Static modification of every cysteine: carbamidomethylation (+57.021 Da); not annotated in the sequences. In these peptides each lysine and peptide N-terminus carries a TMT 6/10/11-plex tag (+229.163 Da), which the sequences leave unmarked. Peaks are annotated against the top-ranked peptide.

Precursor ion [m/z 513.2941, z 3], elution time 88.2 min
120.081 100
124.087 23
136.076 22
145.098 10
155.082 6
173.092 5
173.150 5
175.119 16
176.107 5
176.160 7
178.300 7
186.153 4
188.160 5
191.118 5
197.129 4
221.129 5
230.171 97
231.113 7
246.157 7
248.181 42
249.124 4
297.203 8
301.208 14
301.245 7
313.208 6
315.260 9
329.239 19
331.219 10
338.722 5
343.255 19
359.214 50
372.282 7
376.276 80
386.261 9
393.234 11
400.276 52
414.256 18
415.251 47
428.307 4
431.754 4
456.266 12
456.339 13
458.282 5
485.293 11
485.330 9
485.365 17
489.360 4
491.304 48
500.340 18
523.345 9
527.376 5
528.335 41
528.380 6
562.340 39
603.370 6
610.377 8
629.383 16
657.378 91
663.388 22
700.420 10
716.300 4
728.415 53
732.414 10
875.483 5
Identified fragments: y1 +K = 376.276, y2 +D = 491.304, y2++ = 246.157, y3 +A = 562.340, y4 +T = 663.388, b1 +A = 301.208, b2 +N = 415.251, b3 +L = 528.335, b4 +E = 657.378, b5 +A = 728.415, b6 +F = 875.483, a3 = 500.340, a4 = 629.383, a5 = 700.420, int TA-CO = 145.098, int TA-H2O = 155.082, int TA = 173.092, int FT-CO = 221.129, int FT-H2O = 231.113, int FT = 249.124, imm(F) = 120.081, cleaved tag = 230.171
Match: ANLEAFTADK
Posterior probability: 99%
Formula: C63[13C]8H114N14[15N]2O21; Theoretical neutral mass: 1536.8554 Da; Precursor mass error: +3.3 ppm; Share of listed intensity explained: 59%; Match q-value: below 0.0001; From protein: Kinesin-1 heavy chain (Kif5b, Q61768)

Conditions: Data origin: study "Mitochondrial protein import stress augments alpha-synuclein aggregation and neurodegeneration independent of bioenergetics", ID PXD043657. The sample comes from Mus musculus. Proteins were proteolysed with trypsin. Recorded on Orbitrap Fusion Lumos.